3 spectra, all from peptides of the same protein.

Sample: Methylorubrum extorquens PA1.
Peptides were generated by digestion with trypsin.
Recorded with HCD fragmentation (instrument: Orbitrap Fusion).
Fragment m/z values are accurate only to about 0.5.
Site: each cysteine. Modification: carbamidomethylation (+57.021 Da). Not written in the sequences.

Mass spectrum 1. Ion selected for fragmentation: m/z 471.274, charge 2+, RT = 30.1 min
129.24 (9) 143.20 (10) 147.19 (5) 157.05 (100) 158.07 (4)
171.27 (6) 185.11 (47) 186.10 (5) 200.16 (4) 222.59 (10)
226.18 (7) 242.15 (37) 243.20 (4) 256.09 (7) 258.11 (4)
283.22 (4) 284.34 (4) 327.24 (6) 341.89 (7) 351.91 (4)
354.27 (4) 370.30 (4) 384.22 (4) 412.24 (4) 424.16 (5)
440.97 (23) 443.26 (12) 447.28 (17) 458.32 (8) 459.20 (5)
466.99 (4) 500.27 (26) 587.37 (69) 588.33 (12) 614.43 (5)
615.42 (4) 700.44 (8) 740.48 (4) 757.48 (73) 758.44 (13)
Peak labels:
| m/z | ion |
|---|---|
| 147.19 | y1 |
| 443.26 | y4 |
| 500.27 | y5 |
| 587.37 | y6 |
| 700.44 | y7 |
| 757.48 | y8 |
| 185.11 | b2 |
| 242.15 | b3 |
| 129.24 | y1-H2O |
| 200.16 | y2-H2O |
| 740.48 | y8-NH3 |
| 157.05 | a2 |
| 327.24 | a4 |
| 588.33 | y6 M+1 |
| 758.44 | y8 M+1 |
Proposed peptide: ALGLSGPQAK
Confidence: 99%

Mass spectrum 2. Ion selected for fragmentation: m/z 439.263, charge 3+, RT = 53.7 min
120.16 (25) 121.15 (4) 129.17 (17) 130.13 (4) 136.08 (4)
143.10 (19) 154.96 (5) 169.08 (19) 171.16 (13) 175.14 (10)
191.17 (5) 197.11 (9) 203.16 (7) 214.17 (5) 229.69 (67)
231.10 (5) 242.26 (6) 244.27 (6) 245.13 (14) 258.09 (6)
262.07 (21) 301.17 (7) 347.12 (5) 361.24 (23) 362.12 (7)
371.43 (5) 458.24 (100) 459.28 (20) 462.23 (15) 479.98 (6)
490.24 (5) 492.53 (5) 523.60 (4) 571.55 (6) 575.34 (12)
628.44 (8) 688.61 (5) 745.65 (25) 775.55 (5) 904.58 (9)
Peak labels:
| m/z | ion |
|---|---|
| 175.14 | y1 |
| 262.07 | y2 |
| 361.24 | y3 |
| 458.24 | y4 |
| 229.69 | y4++ |
| 628.44 | y6 |
| 775.55 | y7 |
| 904.58 | y8 |
| 171.16 | b2 |
| 688.61 | b6 |
| 745.65 | b7 |
| 244.27 | y2-H2O |
| 245.13 | y2-NH3 |
| 143.10 | a2 |
| 120.16 | imm F |
| 362.12 | y3 M+1 |
| 459.28 | y4 M+1 |
Proposed peptide: AVLKEFGLPVSR
Confidence: 99%

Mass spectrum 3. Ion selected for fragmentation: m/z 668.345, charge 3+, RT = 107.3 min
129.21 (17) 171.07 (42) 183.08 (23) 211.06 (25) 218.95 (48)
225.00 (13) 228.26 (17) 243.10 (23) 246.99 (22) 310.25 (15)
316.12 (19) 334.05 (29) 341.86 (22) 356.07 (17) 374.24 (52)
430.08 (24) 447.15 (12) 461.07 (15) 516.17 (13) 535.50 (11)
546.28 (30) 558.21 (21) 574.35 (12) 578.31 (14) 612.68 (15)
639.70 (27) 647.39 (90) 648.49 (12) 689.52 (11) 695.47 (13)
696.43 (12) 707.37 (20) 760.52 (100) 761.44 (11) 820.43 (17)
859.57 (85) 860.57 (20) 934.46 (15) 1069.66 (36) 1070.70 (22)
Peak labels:
| m/z | ion |
|---|---|
| 374.24 | y4 |
| 546.28 | y6 |
| 647.39 | y7 |
| 760.52 | y8 |
| 859.57 | y9 |
| 1069.66 | y11 |
| 535.50 | y11++ |
| 246.99 | b2 |
| 334.05 | b3 |
| 578.31 | b5 |
| 707.37 | b6 |
| 820.43 | b7 |
| 934.46 | b8 |
| 516.17 | b9++ |
| 129.21 | y1-H2O |
| 316.12 | b3-H2O |
| 447.15 | b4-H2O |
| 648.49 | y7 M+1 |
| 761.44 | y8 M+1 |
| 860.57 | y9 M+1 |
| 1070.70 | y11 M+1 |
Proposed peptide: DMSMLEINPLVLTGDGGLK
Confidence: 99%

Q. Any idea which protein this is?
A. Succinate--CoA ligase [ADP-forming] subunit beta (sucC, A0A1S1P7B2).

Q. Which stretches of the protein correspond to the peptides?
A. AVLKEFGLPVSR (10-21), ALGLSGPQAK (176-185), DMSMLEINPLVLTGDGGLK (202-220).

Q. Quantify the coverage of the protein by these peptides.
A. The peptides cover 41 of the 398 residues, i.e. 10%.